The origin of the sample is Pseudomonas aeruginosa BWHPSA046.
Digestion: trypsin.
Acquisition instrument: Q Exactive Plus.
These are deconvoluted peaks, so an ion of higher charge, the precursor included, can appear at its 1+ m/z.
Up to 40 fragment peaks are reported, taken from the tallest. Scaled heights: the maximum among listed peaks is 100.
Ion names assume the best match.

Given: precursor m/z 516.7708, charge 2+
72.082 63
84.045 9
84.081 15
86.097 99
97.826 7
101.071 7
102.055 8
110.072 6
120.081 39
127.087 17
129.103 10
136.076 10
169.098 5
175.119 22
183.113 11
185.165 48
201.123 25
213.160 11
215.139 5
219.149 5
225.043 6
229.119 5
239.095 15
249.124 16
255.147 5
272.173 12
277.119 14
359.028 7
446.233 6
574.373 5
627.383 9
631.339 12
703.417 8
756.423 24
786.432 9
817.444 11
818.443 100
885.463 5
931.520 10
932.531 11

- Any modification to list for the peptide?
  No, nothing to report.

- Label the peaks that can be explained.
  imm(E-H2O) at 84.045, imm(L/I) at 86.097, imm(E) at 102.055, imm(F) at 120.081, y1 at 175.119, a2 at 249.124, y2-NH3 at 255.147, y2 at 272.173, b2 at 277.119, y5 at 627.383, y6 at 756.423, y7 at 885.463

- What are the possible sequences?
  FEELEIPR
Estimated probability: 99%